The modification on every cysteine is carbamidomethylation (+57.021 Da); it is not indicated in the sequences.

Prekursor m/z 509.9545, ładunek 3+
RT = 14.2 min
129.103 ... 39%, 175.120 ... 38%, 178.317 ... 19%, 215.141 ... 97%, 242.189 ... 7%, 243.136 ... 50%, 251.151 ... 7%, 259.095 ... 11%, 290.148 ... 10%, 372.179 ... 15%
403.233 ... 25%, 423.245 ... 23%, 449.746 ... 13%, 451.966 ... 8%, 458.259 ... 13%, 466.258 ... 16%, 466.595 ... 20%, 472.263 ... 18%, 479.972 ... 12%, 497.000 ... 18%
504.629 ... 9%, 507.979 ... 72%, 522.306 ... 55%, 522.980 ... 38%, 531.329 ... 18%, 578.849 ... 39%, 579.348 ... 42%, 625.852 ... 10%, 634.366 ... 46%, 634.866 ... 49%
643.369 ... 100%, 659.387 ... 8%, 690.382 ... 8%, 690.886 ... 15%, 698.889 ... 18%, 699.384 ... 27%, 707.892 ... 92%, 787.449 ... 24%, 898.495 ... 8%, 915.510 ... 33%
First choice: LEELKQQQKLDR
Confidence: secure
Modifications: none; Share of listed intensity explained: 72%; Cleavages seen: 11 of 11; From protein: Guanine nucleotide-binding protein-like 3 (GNL3, Q9BVP2); Species: Homo sapiens; Observed mass: 1526.842 Da; Stretches of unproven order: none
Fragment assignments:
m/z 175.120: y1
m/z 290.148: y2
m/z 403.233: y3
m/z 531.329: y4
m/z 659.387: y5
m/z 787.449: y6
m/z 915.510: y7
m/z 458.259: y7++
m/z 522.306: y8++
m/z 578.849: y9++
m/z 643.369: y10++
m/z 707.892: y11++
m/z 472.263: y11+++
m/z 243.136: b2
m/z 372.179: b3
m/z 449.746: y7-NH3++
m/z 634.366: y10-H2O++
m/z 698.889: y11-H2O++
m/z 699.384: y11-NH3++
m/z 215.141: a2
m/z 242.189: LK internal
m/z 259.095: EE internal
m/z 579.348: y9++ isotope
m/z 634.866: y10-H2O++ isotope

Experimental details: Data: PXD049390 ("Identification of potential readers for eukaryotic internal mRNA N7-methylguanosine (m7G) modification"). The sample is from Homo sapiens. Conditions of this sample: strain: HepG2; material: cell lysate; extract: biotinylated RNA probe streptavidin pull-down; fraction: gel band 04. The digest was prepared with trypsin. Measurements were performed with Orbitrap Fusion Lumos as the instrument.